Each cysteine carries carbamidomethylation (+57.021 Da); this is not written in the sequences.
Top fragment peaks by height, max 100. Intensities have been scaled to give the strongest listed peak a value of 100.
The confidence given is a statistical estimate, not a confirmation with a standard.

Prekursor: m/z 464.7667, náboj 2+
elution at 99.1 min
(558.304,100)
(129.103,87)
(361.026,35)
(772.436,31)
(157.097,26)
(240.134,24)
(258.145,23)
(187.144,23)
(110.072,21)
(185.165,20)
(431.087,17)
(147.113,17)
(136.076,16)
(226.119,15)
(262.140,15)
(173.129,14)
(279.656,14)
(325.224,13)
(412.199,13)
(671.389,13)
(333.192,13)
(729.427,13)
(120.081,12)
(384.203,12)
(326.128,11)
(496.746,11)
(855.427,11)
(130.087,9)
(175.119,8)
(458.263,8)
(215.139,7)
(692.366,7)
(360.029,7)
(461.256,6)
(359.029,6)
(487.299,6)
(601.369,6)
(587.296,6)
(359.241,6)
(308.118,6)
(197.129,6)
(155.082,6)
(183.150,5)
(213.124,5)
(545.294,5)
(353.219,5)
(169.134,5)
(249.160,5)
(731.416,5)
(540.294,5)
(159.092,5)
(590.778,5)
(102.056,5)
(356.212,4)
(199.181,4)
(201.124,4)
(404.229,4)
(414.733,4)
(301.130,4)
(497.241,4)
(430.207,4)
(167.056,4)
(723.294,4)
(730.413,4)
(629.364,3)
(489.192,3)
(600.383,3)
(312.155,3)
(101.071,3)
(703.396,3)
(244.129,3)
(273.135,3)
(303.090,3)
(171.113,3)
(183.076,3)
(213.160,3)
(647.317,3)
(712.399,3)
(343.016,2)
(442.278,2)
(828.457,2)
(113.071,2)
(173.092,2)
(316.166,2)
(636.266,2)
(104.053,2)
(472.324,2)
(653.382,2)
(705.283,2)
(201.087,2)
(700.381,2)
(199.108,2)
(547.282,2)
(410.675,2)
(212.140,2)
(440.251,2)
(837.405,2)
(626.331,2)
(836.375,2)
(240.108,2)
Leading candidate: GVTLPGAWK (99%)
PTMs: none
Explained intensity: 52%
From protein: Sodium-dependent proline transporter (SLC6A7, Q99884)
Position in protein: 261-269
Measured neutral mass: 927.519 Da
Order not shown by the fragments: G1-V2
Marked peaks:
129.103  a(2)
130.087  y(1)-NH3
147.113  y(1)
155.082  int PG
157.097  b(2)
159.092  immonium W
173.129  int VT-CO
187.144  int TL-CO
197.129  int TL-H2O
201.124  int VT
215.139  int TL
226.119  int PGA
240.134  b(3)-H2O
258.145  b(3)
279.656  y(5)(2+)
316.166  y(2)-NH3
333.192  y(2)
353.219  b(4)-H2O
404.229  y(3)
412.199  int PGAW
461.256  y(4)
558.304  y(5)
671.389  y(6)
772.436  y(7)

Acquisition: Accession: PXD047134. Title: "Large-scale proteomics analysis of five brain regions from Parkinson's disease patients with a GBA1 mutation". The sample was obtained from Homo sapiens. Experimental condition: material: brain tissue; clinical group: idiopathic Parkinson's disease. The proteins underwent trypsin digestion. Fragmentation: HCD; instrument: Q Exactive HF.